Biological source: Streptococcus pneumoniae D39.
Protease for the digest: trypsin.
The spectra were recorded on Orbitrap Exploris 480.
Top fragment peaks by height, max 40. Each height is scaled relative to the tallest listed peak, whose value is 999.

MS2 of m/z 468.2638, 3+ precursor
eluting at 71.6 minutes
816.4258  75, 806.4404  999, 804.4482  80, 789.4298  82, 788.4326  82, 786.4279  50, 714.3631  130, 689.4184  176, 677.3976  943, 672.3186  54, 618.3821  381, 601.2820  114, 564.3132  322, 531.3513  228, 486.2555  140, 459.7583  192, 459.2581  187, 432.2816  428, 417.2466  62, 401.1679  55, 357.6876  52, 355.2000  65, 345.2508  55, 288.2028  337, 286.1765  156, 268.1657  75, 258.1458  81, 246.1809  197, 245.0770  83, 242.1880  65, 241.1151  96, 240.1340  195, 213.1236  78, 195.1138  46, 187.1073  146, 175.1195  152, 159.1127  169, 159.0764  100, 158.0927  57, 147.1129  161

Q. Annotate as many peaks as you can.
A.
* 147.1129 = y_1 +K
* 246.1809 = y_2 +V
* 345.2508 = y_3 +V
* 432.2816 = y_4 +S
* 531.3513 = y_5 +V
* 618.3821 = y_6 +S
* 689.4184 = y_7 +A
* 804.4482 = y_8 +D
* 242.1880 = b_2 +LK
* 486.2555 = b_4 +DE
* 714.3631 = b_6 +LD
* 357.6876 = b_6 2+
* 786.4279 = y_8-H2O
* 240.1340 = int(ASV-H2O)
* 258.1458 = int(ASV)
* 268.1657 = int(VSV-H2O)
* 286.1765 = int(VSV)

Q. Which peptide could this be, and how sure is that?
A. LKDELDASVSVVK 99%

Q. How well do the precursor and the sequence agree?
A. Theory gives m/z 468.2644; the error is then -1.4 ppm.

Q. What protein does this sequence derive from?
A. Uncharacterized protein (SPD_1928, A0A0H2ZMP5), residues 62 to 74.

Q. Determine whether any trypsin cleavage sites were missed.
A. The missed-cleavage count is 1, with no cut after K2.

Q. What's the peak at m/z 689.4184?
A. Peak m/z 689.4184 -> y_7: the last 7 residues (ASVSVVK), charge 1+.